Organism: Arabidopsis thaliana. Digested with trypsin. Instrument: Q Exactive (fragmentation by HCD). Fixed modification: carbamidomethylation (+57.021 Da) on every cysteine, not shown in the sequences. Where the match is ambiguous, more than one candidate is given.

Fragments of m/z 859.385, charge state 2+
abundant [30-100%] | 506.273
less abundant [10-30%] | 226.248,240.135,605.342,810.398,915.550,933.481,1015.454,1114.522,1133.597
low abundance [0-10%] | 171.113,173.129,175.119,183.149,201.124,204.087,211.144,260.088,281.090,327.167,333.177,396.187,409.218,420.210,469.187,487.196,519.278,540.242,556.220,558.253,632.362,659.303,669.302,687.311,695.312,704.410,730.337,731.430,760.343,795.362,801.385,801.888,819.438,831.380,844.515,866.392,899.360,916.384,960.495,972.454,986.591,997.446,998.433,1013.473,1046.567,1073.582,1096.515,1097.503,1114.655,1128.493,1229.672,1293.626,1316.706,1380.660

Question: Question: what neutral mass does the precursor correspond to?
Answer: The m/z less the proton mass (1.00728), all multiplied by 2, is 1716.755 Da.

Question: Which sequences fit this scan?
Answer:
* S(ph)LGSCSINDVVPSFR 95%

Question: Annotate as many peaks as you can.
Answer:
| m/z | ion |
|---|---|
| 175.119 | y1 +R |
| 409.218 | y3 +SF |
| 506.273 | y4 +P |
| 605.342 | y5 +V |
| 704.410 | y6 +V |
| 819.438 | y7 +D |
| 933.481 | y8 +N |
| 1046.567 | y9 +I |
| 1133.597 | y10 +S |
| 1293.626 | y11 +C |
| 1380.660 | y12 +S |
| 281.090 | b2 +S(ph)L |
| 240.135 | b3-H3PO4 |
| 327.167 | b4-H3PO4 |
| 487.196 | b5-H3PO4 |
| 687.311 | b7-H3PO4 |
| 916.384 | b9-H3PO4 |
| 1015.454 | b10-H3PO4 |
| 1114.522 | b11-H3PO4 |
| 810.398 | precursor-H3PO4^2 |
| 171.113 | int(LG) |
| 173.129 | int(SI-CO) |
| 201.124 | int(SI) |

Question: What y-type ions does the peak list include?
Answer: y1, y3, y4, y5, y6, y7, y8, y9, y10, y11 and y12.

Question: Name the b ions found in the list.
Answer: b2.

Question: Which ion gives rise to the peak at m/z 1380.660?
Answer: The peak at m/z 1380.660 is y12: the last 12 residues (SCSINDVVPSFR), charge 1+.

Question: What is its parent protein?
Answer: Zinc finger CCCH domain-containing protein 49 (At4g29190, Q9M0G2), residues 236 to 250; it is shared, with other genes numbering 2.